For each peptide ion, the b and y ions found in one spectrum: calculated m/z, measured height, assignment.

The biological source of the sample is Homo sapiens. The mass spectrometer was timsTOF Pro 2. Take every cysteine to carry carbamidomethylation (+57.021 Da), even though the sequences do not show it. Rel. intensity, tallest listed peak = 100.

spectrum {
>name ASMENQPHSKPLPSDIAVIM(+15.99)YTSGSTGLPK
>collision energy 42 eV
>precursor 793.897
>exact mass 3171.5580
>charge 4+
244.166 | 54 "y2"
357.250 | 52 "y3"
515.319 | 35 "y5"
533.202 | 31 "b5"
602.351 | 59 "y6"
604.280 | 20 "b11^2+"
659.372 | 100 "y7"
661.261 | 27 "b6"
746.404 | 46 "y8"
810.378 | 49 "b15^2+"
847.452 | 25 "y9"
866.920 | 45 "b16^2+"
902.438 | 73 "b17^2+"
951.973 | 46 "b18^2+"
982.405 | 43 "b9"
1008.515 | 33 "b19^2+"
1010.515 | 42 "y10"
1082.032 | 77 "b20^2+"
1110.500 | 22 "b10"
1157.551 | 50 "y11"
1163.564 | 32 "b21^2+"
1257.604 | 25 "b23^2+"
1270.635 | 51 "y12"
1320.636 | 31 "b12"
1329.630 | 28 "b25^2+"
1417.689 | 6 "b13"
}

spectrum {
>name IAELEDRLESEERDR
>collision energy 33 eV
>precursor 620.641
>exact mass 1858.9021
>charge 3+
396.186 | 56 "y6^2+"
460.707 | 15 "y7^2+"
575.290 | 41 "y4"
773.876 | 44 "y12^2+"
791.364 | 41 "y6"
838.398 | 45 "y13^2+"
843.402 | 30 "b14^2+"
873.916 | 100 "y14^2+"
1033.491 | 47 "y8"
1285.627 | 39 "b11"
1414.670 | 19 "b12"
}

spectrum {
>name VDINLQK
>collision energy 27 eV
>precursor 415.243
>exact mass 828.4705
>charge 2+
275.171 | 23 "y2"
388.255 | 17 "y3"
502.298 | 70 "y4"
555.314 | 30 "b5"
615.382 | 35 "y5"
730.409 | 100 "y6"
}

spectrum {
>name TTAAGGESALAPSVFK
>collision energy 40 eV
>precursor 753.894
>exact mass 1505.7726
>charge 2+
203.103 | 78 "b2"
274.140 | 63 "b3"
294.181 | 51 "y2"
345.177 | 53 "b4"
402.198 | 62 "b5"
577.334 | 100 "y5"
588.262 | 34 "b7"
648.372 | 39 "y6"
675.294 | 51 "b8"
746.332 | 44 "b9"
761.456 | 29 "y7"
832.493 | 14 "y8"
859.416 | 29 "b10"
919.525 | 36 "y9"
930.453 | 28 "b11"
1027.505 | 6 "b12"
1048.567 | 39 "y10"
1105.589 | 54 "y11"
1162.610 | 44 "y12"
1213.606 | 38 "b14"
1233.647 | 57 "y13"
1304.684 | 6 "y14"
}